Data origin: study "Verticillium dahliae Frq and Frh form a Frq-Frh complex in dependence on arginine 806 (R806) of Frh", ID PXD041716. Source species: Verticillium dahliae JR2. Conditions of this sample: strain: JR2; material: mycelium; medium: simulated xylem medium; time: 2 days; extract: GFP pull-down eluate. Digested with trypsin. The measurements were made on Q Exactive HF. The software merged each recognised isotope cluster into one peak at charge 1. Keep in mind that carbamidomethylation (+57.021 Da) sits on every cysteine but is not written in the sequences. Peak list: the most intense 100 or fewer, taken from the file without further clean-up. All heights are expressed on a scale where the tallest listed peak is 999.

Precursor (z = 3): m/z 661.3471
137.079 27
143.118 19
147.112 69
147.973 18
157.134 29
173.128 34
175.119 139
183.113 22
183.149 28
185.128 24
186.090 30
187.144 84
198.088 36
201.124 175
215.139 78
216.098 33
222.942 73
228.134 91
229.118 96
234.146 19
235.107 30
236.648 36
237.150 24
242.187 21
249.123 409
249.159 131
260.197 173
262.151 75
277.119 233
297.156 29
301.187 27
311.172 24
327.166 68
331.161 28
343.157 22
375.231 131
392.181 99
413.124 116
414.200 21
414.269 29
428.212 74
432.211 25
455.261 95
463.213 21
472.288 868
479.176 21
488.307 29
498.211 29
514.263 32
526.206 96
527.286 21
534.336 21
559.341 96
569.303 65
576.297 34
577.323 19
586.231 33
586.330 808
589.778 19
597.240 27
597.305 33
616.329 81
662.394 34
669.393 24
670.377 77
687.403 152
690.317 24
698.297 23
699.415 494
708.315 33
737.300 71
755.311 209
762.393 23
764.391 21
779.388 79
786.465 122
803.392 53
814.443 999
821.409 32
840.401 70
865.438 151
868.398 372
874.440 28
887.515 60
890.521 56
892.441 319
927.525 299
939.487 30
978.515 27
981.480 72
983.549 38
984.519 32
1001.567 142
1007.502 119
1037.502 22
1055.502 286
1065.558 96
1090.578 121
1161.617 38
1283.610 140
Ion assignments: y1 +K (147.11), y2 +L (260.20), y4 +LD (488.31), y5 +A (559.34), y6 +Q (687.40), y7 +V (786.47), y8 +T (887.52), y9 +N (1001.57), b3 +CDH (413.12), b4 +I (526.21), b5 +A (597.24), b6 +T (698.30), b7 +G (755.31), b8 +L (868.40), b9 +I (981.48), y2-H2O (242.19), y6-H2O (669.39), y6-NH3 (670.38), y9-H2O (983.55), y9-NH3 (984.52), b7-H2O (737.30), b11-H2O 2+ (589.78), a4 (498.21), a8 (840.40), QALD internal (428.21)
Interpretation: CDHIATGLINTVQALDLK (confidence 0.90)
Modified residues: only the fixed ones
Chemical formula: C85H144N24O28S
Precursor error: -5.4 ppm
Intensity explained: 21%
Bond coverage: 14 of 17
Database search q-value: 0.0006
Observed mass: 1981.019 Da
Residues the ladder does not order: C1-H3, L15-D16